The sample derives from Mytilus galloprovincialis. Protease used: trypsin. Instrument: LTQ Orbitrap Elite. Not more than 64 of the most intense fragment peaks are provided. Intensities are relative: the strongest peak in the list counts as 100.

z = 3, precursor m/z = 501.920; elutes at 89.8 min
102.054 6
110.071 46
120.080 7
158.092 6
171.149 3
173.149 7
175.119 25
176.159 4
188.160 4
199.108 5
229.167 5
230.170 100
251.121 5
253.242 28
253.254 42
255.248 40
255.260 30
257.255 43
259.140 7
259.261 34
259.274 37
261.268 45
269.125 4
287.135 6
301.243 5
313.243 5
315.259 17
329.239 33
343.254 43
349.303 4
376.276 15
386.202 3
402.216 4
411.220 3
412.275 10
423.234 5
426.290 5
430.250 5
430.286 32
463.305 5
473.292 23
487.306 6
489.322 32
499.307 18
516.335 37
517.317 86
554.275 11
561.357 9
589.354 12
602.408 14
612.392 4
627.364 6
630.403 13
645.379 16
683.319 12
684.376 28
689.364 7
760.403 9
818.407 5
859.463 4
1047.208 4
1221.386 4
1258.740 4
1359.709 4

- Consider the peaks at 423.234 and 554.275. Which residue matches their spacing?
  A difference of 131.041 is observed; it matches methionine (M), residue mass 131.040.

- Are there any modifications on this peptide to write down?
  Yes, report a TMT 6/10/11-plex tag on the N-terminus.

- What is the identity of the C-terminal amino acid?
  Arginine [R].

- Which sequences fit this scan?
  (tmt)-LPEDHEMFTR - 0.99

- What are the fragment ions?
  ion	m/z
imm. E	102.054
imm. H	110.071
imm. F	120.080
y_1-NH3	158.092
y_1	175.119
tag ion	230.170
y_2-NH3	259.140
y_4-NH3²⁺	269.125
a_1	315.259
b_1	343.254
b_5-H2O²⁺	402.216
b_5²⁺	411.220
y_3	423.234
y_4	554.275
y_5	683.319
b_4	684.376

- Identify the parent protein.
  Condensin complex subunit 1 (MGAL_10B009763, A0A8B6DIH3), residues 694 to 703.

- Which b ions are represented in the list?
  b1, b4 and b5.

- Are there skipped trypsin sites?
  None present.